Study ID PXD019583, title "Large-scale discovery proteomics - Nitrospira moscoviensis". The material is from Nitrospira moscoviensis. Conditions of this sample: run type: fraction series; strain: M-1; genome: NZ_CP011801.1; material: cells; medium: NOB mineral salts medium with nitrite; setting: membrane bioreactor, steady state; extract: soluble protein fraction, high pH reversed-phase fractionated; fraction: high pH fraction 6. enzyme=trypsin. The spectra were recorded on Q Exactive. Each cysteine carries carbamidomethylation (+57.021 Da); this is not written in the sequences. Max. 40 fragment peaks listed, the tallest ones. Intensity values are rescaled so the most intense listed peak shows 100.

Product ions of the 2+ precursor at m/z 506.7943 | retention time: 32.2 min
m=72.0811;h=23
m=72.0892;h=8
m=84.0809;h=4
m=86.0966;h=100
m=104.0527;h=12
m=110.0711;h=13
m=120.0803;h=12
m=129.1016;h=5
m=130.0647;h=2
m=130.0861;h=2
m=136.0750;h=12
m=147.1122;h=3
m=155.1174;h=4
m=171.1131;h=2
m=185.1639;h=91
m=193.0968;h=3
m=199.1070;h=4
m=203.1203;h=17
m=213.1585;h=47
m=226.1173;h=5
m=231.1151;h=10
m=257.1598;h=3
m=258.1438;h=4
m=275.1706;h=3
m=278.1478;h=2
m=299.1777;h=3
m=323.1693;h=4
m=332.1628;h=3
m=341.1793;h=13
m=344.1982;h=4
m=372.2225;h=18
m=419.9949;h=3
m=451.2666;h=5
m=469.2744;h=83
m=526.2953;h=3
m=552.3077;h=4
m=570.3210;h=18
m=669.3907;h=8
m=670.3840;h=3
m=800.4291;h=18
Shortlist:
* IVMVTPPQK	99%
Molecular formula: C46H81N11O12S | Monoisotopic mass: 1011.5787 Da | Error: -4.6 ppm | Matched intensity: 86% | Backbone bonds with an ion: 7 of 8 | From protein: Histidinol dehydrogenase (hisD, A0A0K2G8J1) | Residues whose order the peaks leave open: I1-V2
Annotation:
72.0811  Imm-V
84.0809  Imm-K-NH3
86.0966  Imm-L/I
104.0527  Imm-M
129.1016  y1-H2O
130.0861  y1-NH3
147.1122  y1
171.1131  internal TP-CO
185.1639  a2
199.1070  internal TP
203.1203  internal VM-CO
213.1585  b2
226.1173  internal PQ
231.1151  internal VM
257.1598  y2-H2O
258.1438  y2-NH3
275.1706  y2
323.1693  internal PPQ
332.1628  internal MVT
344.1982  b3
372.2225  y3
451.2666  y4-H2O
469.2744  y4
552.3077  y5-H2O
570.3210  y5
669.3907  y6
800.4291  y7